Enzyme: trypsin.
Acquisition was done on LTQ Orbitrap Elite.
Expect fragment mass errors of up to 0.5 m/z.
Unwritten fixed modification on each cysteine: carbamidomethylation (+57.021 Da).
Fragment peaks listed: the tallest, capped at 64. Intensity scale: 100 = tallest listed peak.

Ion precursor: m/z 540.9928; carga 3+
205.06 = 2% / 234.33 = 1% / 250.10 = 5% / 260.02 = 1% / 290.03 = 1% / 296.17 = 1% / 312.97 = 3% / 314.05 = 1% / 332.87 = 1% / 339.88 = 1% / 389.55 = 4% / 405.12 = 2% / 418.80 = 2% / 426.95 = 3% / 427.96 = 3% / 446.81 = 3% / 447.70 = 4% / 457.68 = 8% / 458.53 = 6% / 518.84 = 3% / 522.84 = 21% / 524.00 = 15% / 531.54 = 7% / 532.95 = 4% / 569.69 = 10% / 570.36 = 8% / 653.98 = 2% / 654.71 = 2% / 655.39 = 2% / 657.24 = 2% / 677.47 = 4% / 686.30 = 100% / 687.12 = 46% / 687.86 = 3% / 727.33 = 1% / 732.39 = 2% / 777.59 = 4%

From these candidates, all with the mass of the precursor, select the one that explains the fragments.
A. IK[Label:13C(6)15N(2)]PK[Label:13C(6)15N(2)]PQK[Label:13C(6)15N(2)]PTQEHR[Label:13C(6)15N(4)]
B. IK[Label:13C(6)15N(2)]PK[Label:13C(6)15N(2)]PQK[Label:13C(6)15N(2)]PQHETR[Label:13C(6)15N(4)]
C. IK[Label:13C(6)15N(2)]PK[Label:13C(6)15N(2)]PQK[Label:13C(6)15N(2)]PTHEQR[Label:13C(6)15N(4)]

Candidate C: IK[Label:13C(6)15N(2)]PK[Label:13C(6)15N(2)]PQK[Label:13C(6)15N(2)]PTHEQR[Label:13C(6)15N(4)]. Ion types: b and y; matched: 7 for A, 6 for B and 9 for C.

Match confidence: 0.98
Annotated peaks: b2 at 250.10, y2 at 312.97, y7^2 at 457.68, y9^2 at 569.69, y11-H2O^2 at 677.47, y11^2 at 686.30